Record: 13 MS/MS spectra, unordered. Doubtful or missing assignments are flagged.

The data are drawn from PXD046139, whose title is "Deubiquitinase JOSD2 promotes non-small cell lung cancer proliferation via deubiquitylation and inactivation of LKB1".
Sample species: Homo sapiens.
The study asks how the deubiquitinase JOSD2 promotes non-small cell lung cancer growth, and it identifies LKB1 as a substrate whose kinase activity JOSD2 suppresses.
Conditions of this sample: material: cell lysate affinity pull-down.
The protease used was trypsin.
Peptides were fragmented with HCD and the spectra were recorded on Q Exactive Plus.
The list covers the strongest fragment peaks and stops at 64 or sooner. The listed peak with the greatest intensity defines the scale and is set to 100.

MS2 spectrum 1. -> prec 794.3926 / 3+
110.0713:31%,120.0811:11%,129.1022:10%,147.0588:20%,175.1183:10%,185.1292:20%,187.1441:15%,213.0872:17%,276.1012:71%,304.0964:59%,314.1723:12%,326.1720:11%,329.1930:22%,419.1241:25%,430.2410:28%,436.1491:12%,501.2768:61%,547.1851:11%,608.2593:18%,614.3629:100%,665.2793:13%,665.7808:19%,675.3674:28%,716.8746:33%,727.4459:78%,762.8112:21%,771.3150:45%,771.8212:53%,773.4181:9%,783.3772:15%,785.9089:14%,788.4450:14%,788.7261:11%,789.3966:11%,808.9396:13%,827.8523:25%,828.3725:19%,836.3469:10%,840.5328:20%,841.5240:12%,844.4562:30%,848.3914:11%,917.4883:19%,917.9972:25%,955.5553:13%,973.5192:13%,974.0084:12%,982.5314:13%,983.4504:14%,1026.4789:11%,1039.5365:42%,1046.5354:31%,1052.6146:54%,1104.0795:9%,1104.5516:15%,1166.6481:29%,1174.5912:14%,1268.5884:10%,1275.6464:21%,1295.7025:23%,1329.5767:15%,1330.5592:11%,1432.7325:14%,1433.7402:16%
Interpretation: [Carbamyl]-MEDQFAALHENPDIIIATPGR [50%]
Peaks accounted for: y1 +R (175.1183), y3 +PG (329.1930), y4 +T (430.2410), y5 +A (501.2768), y6 +I (614.3629), y7 +I (727.4459), y8 +I (840.5328), y9 +D (955.5553), y10 +P (1052.6146), y11 +N (1166.6481), y12 +E (1295.7025), y13 +H (1432.7325), y13^2+ (716.8746), y14^2+ +L (773.4181), y15^2+ +A (808.9396), y16^2+ +A (844.4562), y17^2+ +F (917.9972), y19^2+ +DQ (1039.5365), y20^2+ +E (1104.0795), b2 +[Carbamyl]-ME (304.0964), b3 +D (419.1241), b4 +Q (547.1851), b10^2+ (608.2593), b11 +N (1329.5767), b11^2+ (665.2793), b13^2+ +PD (771.3150), b14^2+ +I (827.8523), y18-NH3^2+ (973.5192), b13-NH3^2+ (762.8112), a1 (147.0588), a2 (276.1012), precursor-NH3^3+ (788.7261), int(AL) (185.1292), int(PD) (213.0872), int(PDI) (326.1720), imm. H (110.0713), imm. F (120.0811), b11^2+ isotope (665.7808), b13^2+ isotope (771.8212), y13 isotope (1433.7402)

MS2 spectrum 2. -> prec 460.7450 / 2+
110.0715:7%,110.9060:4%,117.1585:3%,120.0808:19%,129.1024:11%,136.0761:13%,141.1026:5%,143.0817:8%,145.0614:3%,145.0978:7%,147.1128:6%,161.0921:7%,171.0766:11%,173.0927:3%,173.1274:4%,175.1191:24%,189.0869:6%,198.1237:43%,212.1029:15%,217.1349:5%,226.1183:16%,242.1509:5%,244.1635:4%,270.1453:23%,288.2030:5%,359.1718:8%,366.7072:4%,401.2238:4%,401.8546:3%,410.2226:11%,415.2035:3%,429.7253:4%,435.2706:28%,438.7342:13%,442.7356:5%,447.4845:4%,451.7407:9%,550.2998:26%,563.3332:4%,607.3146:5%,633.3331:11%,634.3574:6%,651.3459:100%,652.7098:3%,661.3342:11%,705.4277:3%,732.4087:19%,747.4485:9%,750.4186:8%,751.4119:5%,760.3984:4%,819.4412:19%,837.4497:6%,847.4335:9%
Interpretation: TSVT[Dehydrated]DFLR [40%] or TS[Dehydrated]VTDFLR [20%] or T[Dehydrated]SVTDFLR [10%]
Positional isomers that this scan does not fully resolve.
Peaks accounted for, taking the likeliest candidate: y1 +R (175.1191), y2 +L (288.2030), y3 +F (435.2706), y4 +D (550.2998), y5 +T[Dehydrated] (633.3331), y6 +V (732.4087), y6^2+ (366.7072), y7 +S (819.4412), y7^2+ (410.2226), b2 +TS (189.0869), y7-H2O^2+ (401.2238), b2-H2O (171.0766), b3-H2O (270.1453), a2 (161.0921), precursor-H2O^2+ (451.7407), imm. F (120.0808)

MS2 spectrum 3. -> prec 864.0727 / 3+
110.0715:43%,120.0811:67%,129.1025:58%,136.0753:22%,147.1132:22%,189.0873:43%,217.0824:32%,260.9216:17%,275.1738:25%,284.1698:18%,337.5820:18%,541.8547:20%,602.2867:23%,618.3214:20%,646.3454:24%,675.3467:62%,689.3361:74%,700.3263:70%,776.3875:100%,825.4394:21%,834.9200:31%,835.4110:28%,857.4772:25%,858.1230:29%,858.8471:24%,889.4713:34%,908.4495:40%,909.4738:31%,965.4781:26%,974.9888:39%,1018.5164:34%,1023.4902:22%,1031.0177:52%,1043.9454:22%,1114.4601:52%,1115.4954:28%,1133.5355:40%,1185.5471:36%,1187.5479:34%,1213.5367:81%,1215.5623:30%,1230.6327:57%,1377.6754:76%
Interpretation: no peptide assigned

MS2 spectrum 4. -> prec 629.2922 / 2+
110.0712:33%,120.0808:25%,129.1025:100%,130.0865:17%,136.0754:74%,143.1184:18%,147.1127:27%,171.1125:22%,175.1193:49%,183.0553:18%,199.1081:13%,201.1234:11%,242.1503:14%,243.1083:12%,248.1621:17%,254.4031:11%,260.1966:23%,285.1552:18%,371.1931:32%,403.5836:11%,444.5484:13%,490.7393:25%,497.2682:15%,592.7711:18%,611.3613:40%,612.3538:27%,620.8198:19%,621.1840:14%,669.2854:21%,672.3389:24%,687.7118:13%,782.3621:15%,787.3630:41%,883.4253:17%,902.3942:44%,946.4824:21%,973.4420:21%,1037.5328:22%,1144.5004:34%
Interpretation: LGNADN[Deamidated]FNYTK [95%]
Modifications: deamidation on N6
Mass error: +2.0 ppm
Bonds covered: 8 of 10
Peaks accounted for: y1 +K (147.1127), y2 +T (248.1621), y5 +FNY (672.3389), y6 +N[Deamidated] (787.3630), y7 +D (902.3942), y8 +A (973.4420), y10 +GN (1144.5004), b2 +LG (171.1125), b3 +N (285.1552), y1-H2O (129.1025), y1-NH3 (130.0865), a2 (143.1184), int(GNA) (243.1083), imm. F (120.0808), imm. Y (136.0754)

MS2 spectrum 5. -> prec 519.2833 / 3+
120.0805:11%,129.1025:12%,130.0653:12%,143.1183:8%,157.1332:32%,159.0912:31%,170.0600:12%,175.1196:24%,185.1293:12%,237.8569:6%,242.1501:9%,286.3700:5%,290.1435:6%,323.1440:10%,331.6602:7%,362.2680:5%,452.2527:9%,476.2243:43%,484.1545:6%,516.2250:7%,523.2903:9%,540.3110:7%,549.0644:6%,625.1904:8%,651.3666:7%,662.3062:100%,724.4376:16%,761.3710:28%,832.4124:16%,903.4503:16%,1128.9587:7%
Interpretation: ALQGLGLAAVWWDR [99%]
Modifications: none
Mass error: -1.7 ppm
Bonds covered: 9 of 13
Peaks accounted for: y1 +R (175.1196), y2 +D (290.1435), y3 +W (476.2243), y4 +W (662.3062), y4^2+ (331.6602), y5 +V (761.3710), y6 +A (832.4124), y7 +A (903.4503), b2 +AL (185.1293), b6 (540.3110), b8 +LA (724.4376), y4-NH3^2+ (323.1440), b6-NH3 (523.2903), a2 (157.1332), int(LQ) (242.1501), imm. W (159.0912)

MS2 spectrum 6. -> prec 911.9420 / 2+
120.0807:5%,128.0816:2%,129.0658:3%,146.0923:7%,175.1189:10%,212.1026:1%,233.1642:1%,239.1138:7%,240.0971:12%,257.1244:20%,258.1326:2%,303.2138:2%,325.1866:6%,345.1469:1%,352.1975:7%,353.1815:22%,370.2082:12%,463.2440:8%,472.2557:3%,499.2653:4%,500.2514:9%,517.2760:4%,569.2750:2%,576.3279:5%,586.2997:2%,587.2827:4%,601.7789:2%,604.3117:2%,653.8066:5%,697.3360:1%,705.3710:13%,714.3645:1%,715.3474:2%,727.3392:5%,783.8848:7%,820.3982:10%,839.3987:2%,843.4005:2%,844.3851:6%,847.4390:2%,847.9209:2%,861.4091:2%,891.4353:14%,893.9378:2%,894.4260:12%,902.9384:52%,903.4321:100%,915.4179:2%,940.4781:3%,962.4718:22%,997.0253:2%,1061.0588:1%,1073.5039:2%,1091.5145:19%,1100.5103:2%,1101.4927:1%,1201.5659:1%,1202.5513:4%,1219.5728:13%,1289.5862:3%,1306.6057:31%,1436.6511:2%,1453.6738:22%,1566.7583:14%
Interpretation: QQLFSQEAADEIC[Carbamidomethyl]KR [99%]
Modifications: carbamidomethylation on C13
Mass error: +0.8 ppm
Bonds covered: 13 of 14
Peaks accounted for: y1 +R (175.1189), y2 +K (303.2138), y3 +C[Carbamidomethyl] (463.2440), y4 +I (576.3279), y5 +E (705.3710), y6 +D (820.3982), y7 +A (891.4353), y8 +A (962.4718), y9 +E (1091.5145), y10 +Q (1219.5728), y11 +S (1306.6057), y11^2+ (653.8066), y12 +F (1453.6738), y12^2+ (727.3392), y13 +L (1566.7583), y13^2+ (783.8848), b2 +QQ (257.1244), b3 +L (370.2082), b4 +F (517.2760), b5 +S (604.3117), b7 +QE (861.4091), y9-H2O (1073.5039), y10-H2O (1201.5659), y10-NH3 (1202.5513), y10-NH3^2+ (601.7789), y11-NH3 (1289.5862), y12-NH3 (1436.6511), y14-NH3^2+ (839.3987), b2-H2O (239.1138), b2-NH3 (240.0971), b3-H2O (352.1975), b3-NH3 (353.1815), b4-H2O (499.2653), b4-NH3 (500.2514), b5-H2O (586.2997), b5-NH3 (587.2827), b6-NH3 (715.3474), b7-H2O (843.4005), b7-NH3 (844.3851), b8-NH3 (915.4179), b10-H2O (1100.5103), b10-NH3 (1101.4927), precursor-H2O^2+ (902.9384), precursor-NH3^2+ (903.4321), imm. F (120.0807)

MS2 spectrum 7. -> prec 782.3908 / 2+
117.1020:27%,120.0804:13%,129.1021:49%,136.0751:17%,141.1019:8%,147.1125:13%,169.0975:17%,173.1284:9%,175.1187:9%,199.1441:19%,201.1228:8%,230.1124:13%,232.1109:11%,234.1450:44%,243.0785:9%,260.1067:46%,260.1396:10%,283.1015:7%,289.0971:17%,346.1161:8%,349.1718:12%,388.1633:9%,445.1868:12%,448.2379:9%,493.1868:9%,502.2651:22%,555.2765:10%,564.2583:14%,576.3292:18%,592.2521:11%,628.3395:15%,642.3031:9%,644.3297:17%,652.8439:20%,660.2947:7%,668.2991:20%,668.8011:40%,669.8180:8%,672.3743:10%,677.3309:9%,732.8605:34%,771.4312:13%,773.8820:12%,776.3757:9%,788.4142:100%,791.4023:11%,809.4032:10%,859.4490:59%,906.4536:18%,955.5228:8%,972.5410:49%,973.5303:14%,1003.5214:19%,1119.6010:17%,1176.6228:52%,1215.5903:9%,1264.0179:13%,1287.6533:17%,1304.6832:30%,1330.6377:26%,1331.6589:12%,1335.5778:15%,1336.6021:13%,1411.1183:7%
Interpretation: VC[Carbamidomethyl]QGFLAPDKVDSK [90%]
Modifications: carbamidomethylation on C2
Mass error: -5.9 ppm
Bonds covered: 12 of 13
Peaks accounted for: y1 +K (147.1125), y2 +S (234.1450), y3 +D (349.1718), y4 +V (448.2379), y5 +K (576.3292), y7 +PD (788.4142), y8 +A (859.4490), y9 +L (972.5410), y10 +F (1119.6010), y11 +G (1176.6228), y12 +Q (1304.6832), y12^2+ (652.8439), y13^2+ +C[Carbamidomethyl] (732.8605), b2 +VC[Carbamidomethyl] (260.1067), b3 +Q (388.1633), b4 +G (445.1868), b5 +F (592.2521), b7 +LA (776.3757), b12 (1330.6377), y1-H2O (129.1021), y12-NH3 (1287.6533), y12-NH3^2+ (644.3297), a2 (232.1109), a5 (564.2583), precursor-NH3^2+ (773.8820), int(AP-CO) (141.1019), int(AP) (169.0975), int(C[Carbamidomethyl]Q) (289.0971), int(C[Carbamidomethyl]QG) (346.1161), int(C[Carbamidomethyl]QGF) (493.1868), int(PDKVD) (555.2765), int(PDKVDS) (642.3031), imm. F (120.0804)

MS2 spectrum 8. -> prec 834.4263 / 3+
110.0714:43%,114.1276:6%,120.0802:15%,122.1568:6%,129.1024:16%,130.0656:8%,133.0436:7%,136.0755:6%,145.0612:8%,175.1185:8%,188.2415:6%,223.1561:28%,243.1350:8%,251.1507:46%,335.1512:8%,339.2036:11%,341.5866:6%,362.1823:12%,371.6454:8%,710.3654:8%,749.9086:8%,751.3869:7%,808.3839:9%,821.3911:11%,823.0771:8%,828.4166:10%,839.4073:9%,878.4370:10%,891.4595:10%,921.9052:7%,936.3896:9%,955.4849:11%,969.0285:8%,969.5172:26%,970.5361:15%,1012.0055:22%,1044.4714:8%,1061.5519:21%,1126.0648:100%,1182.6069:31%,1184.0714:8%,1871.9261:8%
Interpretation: no confident match

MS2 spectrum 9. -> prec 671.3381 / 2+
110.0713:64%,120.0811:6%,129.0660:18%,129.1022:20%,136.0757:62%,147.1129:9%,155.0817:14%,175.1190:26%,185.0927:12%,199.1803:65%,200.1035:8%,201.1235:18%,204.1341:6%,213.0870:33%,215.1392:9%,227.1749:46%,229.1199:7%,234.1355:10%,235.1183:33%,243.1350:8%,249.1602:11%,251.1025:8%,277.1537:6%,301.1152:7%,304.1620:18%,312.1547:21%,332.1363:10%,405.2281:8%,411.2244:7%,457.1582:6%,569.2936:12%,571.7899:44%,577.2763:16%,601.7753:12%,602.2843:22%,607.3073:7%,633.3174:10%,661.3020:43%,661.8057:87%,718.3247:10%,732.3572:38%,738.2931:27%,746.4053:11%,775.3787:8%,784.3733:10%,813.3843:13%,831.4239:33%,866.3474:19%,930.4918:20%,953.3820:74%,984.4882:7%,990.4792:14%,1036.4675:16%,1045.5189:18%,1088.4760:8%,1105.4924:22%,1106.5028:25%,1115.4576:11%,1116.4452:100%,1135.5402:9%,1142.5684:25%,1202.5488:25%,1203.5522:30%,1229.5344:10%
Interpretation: GAAPN[Deamidated]VVYTYTGK [99%]
Modifications: deamidation on N5
Mass error: +0.3 ppm
Bonds covered: 9 of 12
Peaks accounted for: y1 +K (147.1129), y2 +G (204.1341), y5 +TYT (569.2936), y6 +Y (732.3572), y7 +V (831.4239), y8 +V (930.4918), y9 +N[Deamidated] (1045.5189), y10 +P (1142.5684), y10^2+ (571.7899), y11^2+ +A (607.3073), b2 +GA (129.0660), b3 +A (200.1035), y1-H2O (129.1022), int(PN[Deamidated]V) (312.1547), int(PN[Deamidated]VV) (411.2244), imm. Y (136.0757)

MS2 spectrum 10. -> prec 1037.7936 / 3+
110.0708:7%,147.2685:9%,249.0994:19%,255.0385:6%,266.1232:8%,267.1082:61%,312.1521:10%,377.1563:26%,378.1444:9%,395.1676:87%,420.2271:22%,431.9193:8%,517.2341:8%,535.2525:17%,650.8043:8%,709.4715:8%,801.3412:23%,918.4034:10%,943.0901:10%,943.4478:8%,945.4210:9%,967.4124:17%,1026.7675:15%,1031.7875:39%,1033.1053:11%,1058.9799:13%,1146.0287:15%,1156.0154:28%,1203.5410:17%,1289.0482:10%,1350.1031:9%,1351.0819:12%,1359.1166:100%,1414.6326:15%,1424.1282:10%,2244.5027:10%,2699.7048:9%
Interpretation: EHQPDVDSSNIC[Carbamidomethyl]TVQTHVENQSAN[Deamidated]C[Carbamidomethyl]LK [85%]
Modifications: carbamidomethylation on C12, deamidation on N24 and carbamidomethylation on C25
Mass error: -2.6 ppm
Bonds covered: 9 of 26
Peaks accounted for: y3 +C[Carbamidomethyl]LK (420.2271), y4 +N[Deamidated] (535.2525), y11^2+ (650.8043), y16^2+ (945.4210), y18^2+ +NI (1058.9799), y20^2+ +SS (1146.0287), y21^2+ +D (1203.5410), y24^2+ +PDV (1359.1166), b2 +EH (267.1082), b3 +Q (395.1676), b23^2+ (1289.0482), y8-NH3 (918.4034), y24-H2O^2+ (1350.1031), y25-NH3^2+ (1414.6326), b2-H2O (249.0994), b3-H2O (377.1563), b3-NH3 (378.1444), precursor-H2O^3+ (1031.7875), int(HQ) (266.1232), imm. H (110.0708)

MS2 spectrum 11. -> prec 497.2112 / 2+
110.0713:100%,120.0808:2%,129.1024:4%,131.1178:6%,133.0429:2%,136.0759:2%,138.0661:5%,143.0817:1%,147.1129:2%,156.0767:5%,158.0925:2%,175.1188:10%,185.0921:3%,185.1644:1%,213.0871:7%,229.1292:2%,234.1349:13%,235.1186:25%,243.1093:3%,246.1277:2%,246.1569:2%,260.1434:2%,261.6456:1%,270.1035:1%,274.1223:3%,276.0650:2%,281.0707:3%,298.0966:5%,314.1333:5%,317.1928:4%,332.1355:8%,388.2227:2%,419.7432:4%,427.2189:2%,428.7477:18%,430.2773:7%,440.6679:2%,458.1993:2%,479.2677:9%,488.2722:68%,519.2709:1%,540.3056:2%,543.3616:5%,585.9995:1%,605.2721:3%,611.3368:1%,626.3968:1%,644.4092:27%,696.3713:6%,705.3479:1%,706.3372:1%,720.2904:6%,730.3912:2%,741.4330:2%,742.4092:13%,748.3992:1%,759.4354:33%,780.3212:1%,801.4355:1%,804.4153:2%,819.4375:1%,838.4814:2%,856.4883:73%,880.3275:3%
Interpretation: LC[Carbamidomethyl]DFGSASH [75%]
Peaks accounted for: y1 +H (156.0767), y2 +S (243.1093), y5 +GSA (458.1993), y6 +F (605.2721), y7 +D (720.2904), y8 +C[Carbamidomethyl] (880.3275), y8^2+ (440.6679), b2 +LC[Carbamidomethyl] (274.1223), y1-H2O (138.0661), a2 (246.1277), imm. H (110.0713), imm. F (120.0808), imm. C(cam) (133.0429)

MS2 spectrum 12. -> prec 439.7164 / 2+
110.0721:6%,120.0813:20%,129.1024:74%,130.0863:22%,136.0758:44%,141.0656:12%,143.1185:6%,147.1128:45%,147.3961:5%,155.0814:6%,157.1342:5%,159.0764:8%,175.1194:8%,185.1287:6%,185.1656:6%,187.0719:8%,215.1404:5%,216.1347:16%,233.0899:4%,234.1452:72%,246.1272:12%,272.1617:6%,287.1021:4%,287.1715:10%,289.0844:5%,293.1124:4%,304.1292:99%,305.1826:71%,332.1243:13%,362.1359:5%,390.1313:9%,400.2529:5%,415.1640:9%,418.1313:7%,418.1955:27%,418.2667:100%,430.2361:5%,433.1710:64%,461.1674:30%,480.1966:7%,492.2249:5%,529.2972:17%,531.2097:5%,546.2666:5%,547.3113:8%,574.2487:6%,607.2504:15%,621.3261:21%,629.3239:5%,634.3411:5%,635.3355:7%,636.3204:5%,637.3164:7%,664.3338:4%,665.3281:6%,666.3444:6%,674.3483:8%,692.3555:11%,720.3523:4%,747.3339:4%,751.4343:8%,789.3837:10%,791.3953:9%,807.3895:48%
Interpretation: ADYE[Dehydrated]IASK [65%] or AD[Dehydrated]YEIASK [10%]
Positional isomers that this scan does not fully resolve.
Peaks accounted for, taking the likeliest candidate: y1 +K (147.1128), y2 +S (234.1452), y3 +A (305.1826), y4 +I (418.2667), y5 +E[Dehydrated] (529.2972), y6 +Y (692.3555), y7 +D (807.3895), b2 +AD (187.0719), b4 +YE[Dehydrated] (461.1674), b5 +I (574.2487), y1-H2O (129.1024), y1-NH3 (130.0863), y2-H2O (216.1347), y3-H2O (287.1715), y4-H2O (400.2529), y6-H2O (674.3483), y7-H2O (789.3837), b3-H2O (332.1243), a2 (159.0764), a4 (433.1710), int(IA-CO) (157.1342), int(IA) (185.1287), int(IAS) (272.1617), int(DYE[Dehydrated]) (390.1313), imm. Y (136.0758)

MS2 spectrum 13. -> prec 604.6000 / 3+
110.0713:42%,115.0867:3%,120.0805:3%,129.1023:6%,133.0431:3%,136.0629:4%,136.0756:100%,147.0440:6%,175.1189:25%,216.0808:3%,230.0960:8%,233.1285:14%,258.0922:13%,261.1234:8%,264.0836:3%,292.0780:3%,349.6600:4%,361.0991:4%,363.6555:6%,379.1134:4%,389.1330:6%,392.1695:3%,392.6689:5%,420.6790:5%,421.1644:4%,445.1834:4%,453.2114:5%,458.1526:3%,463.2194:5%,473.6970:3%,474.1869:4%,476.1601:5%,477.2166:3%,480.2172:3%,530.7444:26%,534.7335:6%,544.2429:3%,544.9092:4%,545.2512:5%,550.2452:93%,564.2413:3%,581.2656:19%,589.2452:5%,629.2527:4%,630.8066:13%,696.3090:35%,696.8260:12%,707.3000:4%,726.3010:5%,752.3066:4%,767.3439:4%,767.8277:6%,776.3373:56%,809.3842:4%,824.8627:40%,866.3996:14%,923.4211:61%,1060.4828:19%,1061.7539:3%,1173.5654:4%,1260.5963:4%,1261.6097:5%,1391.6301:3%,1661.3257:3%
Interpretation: YPC[Carbamidomethyl]MSLHGGIDQYDR [99%]
Modifications: carbamidomethylation on C3
Mass error: +0.8 ppm
Bonds covered: 12 of 14
Peaks accounted for: y1 +R (175.1189), y3 +YD (453.2114), y4 +Q (581.2656), y6 +ID (809.3842), y7 +G (866.3996), y8 +G (923.4211), y9 +H (1060.4828), y9^2+ (530.7444), y10 +L (1173.5654), y11 +S (1260.5963), y11^2+ (630.8066), y12 +M (1391.6301), y13^2+ +C[Carbamidomethyl] (776.3373), y14^2+ +P (824.8627), y14^3+ (550.2452), b2 +YP (261.1234), b6 (752.3066), b7^2+ +H (445.1834), b8^2+ +G (473.6970), y4-NH3 (564.2413), y13-H2O^2+ (767.3439), y13-NH3^2+ (767.8277), a2 (233.1285), int(PC[Carbamidomethyl]-CO) (230.0960), int(PC[Carbamidomethyl]) (258.0922), int(C[Carbamidomethyl]M-CO) (264.0836), int(C[Carbamidomethyl]M) (292.0780), int(C[Carbamidomethyl]MS-H2O) (361.0991), int(C[Carbamidomethyl]MS) (379.1134), int(PC[Carbamidomethyl]M) (389.1330), int(PC[Carbamidomethyl]MS) (476.1601), int(PC[Carbamidomethyl]MSL) (589.2452), int(PC[Carbamidomethyl]MSLH) (726.3010), imm. H (110.0713), imm. C(cam) (133.0431), imm. Y (136.0756), y11 isotope (1261.6097)